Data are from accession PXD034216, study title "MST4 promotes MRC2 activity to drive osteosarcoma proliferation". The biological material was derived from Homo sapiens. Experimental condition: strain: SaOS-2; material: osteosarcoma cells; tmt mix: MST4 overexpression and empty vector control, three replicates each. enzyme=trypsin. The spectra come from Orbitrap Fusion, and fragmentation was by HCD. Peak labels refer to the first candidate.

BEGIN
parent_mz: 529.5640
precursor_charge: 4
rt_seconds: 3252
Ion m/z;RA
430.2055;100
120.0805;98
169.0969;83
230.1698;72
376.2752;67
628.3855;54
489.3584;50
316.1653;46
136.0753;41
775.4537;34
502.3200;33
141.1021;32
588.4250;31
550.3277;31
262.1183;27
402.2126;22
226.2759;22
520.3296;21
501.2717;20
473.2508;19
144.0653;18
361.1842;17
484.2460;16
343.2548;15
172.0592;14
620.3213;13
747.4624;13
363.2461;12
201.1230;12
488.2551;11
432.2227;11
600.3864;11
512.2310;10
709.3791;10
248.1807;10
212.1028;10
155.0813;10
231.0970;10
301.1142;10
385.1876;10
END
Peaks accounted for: 120.0805 [immonium F] | 136.0753 [immonium Y] | 212.1028 [internal PGG] | 230.1698 [tag ion] | 343.2548 [b1] | 363.2461 [y4++] | 376.2752 [y1] | 489.3584 [y2] | 550.3277 [y8++] | 588.4250 [y3] | 600.3864 [a4] | 628.3855 [b4] | 747.4624 [a5] | 775.4537 [b5]
Possible identities:
* (+229.16)-IVGEFLQPGGYHVLK(+229.16), probability 0.99
Modifications: a TMT 6/10/11-plex tag on the N-terminus and a TMT 6/10/11-plex tag on K15
Molecular formula: C95[13C]8H161N21[15N]2O24
Error: -1.2 ppm
Bonds covered: 8 of 14
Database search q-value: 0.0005
Protein: Squalene monooxygenase (SQLE, Q14534)
Position in protein: 162-176
Order not shown by the fragments: V2-E4, L6-Q7, P8-Y11